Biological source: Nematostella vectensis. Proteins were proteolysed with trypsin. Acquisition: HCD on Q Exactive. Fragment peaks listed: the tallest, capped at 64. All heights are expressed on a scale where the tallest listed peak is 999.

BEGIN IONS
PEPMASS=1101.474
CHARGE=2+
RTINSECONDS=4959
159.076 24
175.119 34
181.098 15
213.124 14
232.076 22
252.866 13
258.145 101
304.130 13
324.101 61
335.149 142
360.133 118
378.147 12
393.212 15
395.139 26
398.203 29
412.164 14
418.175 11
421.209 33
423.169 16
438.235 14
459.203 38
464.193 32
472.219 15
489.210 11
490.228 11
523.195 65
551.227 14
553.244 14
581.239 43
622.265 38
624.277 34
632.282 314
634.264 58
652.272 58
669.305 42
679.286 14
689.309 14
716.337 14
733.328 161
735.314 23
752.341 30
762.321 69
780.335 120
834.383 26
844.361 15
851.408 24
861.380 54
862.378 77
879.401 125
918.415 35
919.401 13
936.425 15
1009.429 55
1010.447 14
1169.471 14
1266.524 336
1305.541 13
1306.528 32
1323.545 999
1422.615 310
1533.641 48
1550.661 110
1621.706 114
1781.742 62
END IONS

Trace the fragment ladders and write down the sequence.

Precursor (2+) at m/z 1101.474: neutral mass 2200.933 Da.

Series: y; read from: C-terminus; start: water plus a proton (19.018):
y1 175.119: +156.101 = R
y2 335.149: +160.030 = C(+57.02)
y3 464.193: +129.044 = E
y5 632.282: +168.089 = maybe A + P; order not shown
y6 733.328: +101.046 = T
y7 862.378: +129.050 = E
y9 1169.471: +307.093 = maybe C(+57.02) + F; order not shown
y10 1266.524: +97.053 = P
y11 1323.545: +57.021 = G
y12 1422.615: +99.070 = V
y13 1550.661: +128.046 = Q
y14 1621.706: +71.045 = A
y15 1781.742: +160.036 = C(+57.02)
MH+ - last y ion: 420.20 = a gap of unknown composition

The b series goes from the N-terminus, and its starting value is a proton (1.007):
b2 159.076: +158.069 = maybe A + S, or G + T; order not shown
b3 258.145: +99.069 = V
b4 421.209: +163.064 = Y
b5 581.239: +160.030 = C(+57.02)
b6 652.272: +71.033 = A
b7 780.335: +128.063 = Q
b8 879.401: +99.066 = V
b9 936.425: +57.024 = G

From these steps alone: <158.069>VYC[Carbamidomethyl]AQVGP<307.093>ET<168.089>EC[Carbamidomethyl]R.

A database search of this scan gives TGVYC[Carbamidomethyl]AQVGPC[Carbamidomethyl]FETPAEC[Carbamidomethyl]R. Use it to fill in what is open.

158.069: TG, 158.069 by calculation
307.093: C[Carbamidomethyl]F, 307.099 by calculation
168.089: PA, 168.090 by calculation
The peptide's calculated mass is 2200.934 Da.

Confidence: confident, 99%
Peaks accounted for:
m/z 159.076: b2
m/z 175.119: y1
m/z 232.076: int C[Carbamidomethyl]A
m/z 258.145: b3
m/z 324.101: int YC[Carbamidomethyl]
m/z 335.149: y2
m/z 360.133: int C[Carbamidomethyl]AQ
m/z 393.212: a4
m/z 395.139: int YC[Carbamidomethyl]A
m/z 421.209: b4
m/z 423.169: int VYC[Carbamidomethyl]
m/z 459.203: int C[Carbamidomethyl]AQV
m/z 464.193: y3
m/z 523.195: int YC[Carbamidomethyl]AQ
m/z 553.244: a5
m/z 581.239: b5
m/z 624.277: a6
m/z 632.282: y5
m/z 634.264: b6-H2O
m/z 652.272: b6
m/z 733.328: y6
m/z 752.341: a7
m/z 762.321: b7-H2O
m/z 780.335: b7
m/z 844.361: y7-H2O
m/z 851.408: a8
m/z 862.378: y7
m/z 879.401: b8
m/z 918.415: b9-H2O
m/z 919.401: b9-NH3
m/z 936.425: b9
m/z 1169.471: y9
m/z 1266.524: y10
m/z 1305.541: y11-H2O
m/z 1306.528: y11-NH3
m/z 1323.545: y11
m/z 1422.615: y12
m/z 1533.641: y13-NH3
m/z 1550.661: y13
m/z 1621.706: y14
m/z 1781.742: y15